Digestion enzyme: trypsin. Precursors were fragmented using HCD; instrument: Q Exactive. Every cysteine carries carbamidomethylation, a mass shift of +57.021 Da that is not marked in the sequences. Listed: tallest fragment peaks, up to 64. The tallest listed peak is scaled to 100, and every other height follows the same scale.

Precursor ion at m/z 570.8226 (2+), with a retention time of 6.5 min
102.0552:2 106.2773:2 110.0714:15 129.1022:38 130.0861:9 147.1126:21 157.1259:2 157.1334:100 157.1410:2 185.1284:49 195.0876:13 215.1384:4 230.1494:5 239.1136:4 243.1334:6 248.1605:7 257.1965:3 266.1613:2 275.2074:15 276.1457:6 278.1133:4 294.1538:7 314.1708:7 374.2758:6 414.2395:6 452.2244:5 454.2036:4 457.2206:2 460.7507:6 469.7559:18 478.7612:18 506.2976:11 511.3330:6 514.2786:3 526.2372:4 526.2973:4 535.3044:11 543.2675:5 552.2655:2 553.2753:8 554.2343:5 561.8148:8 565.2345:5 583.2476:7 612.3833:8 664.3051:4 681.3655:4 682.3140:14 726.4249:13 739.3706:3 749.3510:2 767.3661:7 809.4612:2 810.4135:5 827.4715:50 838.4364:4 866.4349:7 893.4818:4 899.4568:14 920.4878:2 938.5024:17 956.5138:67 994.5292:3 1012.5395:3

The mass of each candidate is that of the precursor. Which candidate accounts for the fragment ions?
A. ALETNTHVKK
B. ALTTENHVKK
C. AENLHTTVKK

A
Count of matched b and y ions: 16 for A, 11 for B and 7 for C.

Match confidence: very strong
Annotation: 147.1126 y1+ | 275.2074 y2+ | 374.2758 y3+ | 511.3330 y4+ | 612.3833 y5+ | 726.4249 y6+ | 827.4715 y7+ | 414.2395 y7++ | 956.5138 y8+ | 478.7612 y8++ | 535.3044 y9++ | 185.1284 b2+ | 314.1708 b3+ | 767.3661 b7+ | 866.4349 b8+ | 994.5292 b9+ | 129.1022 y1-H2O+ | 130.0861 y1-NH3+ | 257.1965 y2-H2O+ | 809.4612 y7-H2O+ | 938.5024 y8-H2O+ | 469.7559 y8-H2O++ | 526.2973 y9-H2O++ | 749.3510 b7-H2O+ | 157.1334 a2+ | 739.3706 a7+ | 838.4364 a8+ | 561.8148 precursor-H2O++ | 215.1384 internal LE-CO | 239.1136 internal TH | 243.1334 internal LE | 452.2244 internal NTHV | 454.2036 internal TNTH | 102.0552 immonium E | 110.0714 immonium H